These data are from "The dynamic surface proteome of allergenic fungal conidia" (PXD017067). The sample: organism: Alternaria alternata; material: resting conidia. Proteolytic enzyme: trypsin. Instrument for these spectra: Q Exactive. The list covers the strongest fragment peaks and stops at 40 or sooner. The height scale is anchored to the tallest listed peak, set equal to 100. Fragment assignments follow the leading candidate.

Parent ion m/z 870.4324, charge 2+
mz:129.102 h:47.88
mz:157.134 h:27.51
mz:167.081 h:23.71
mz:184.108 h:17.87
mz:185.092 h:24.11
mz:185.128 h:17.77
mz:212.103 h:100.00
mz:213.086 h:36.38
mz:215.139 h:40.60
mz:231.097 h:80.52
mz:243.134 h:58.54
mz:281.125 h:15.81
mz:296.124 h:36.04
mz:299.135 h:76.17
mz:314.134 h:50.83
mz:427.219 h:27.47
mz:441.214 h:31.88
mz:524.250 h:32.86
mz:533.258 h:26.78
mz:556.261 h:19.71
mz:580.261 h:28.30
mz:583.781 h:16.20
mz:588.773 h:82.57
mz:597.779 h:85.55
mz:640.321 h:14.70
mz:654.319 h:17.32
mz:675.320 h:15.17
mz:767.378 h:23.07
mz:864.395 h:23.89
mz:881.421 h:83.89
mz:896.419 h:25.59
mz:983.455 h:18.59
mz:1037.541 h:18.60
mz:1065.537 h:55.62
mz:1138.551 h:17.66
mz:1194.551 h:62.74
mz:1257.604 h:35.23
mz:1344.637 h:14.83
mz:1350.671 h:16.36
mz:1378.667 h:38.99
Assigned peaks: y6+ = 675.320; y11+ = 1257.604; y12+ = 1344.637; b2+ = 185.128; b10+ = 1065.537; b13+ = 1378.667; y2-H2O+ = 231.097; a2+ = 157.134; a10+ = 1037.541; a13+ = 1350.671
Rank 1: IAPNSPSRQNPSEIET
Confidence: 0.90
Modified residues: none
Error: +1.0 ppm
Share of listed intensity explained: 22%
Peptide ends: one end was not made by the enzyme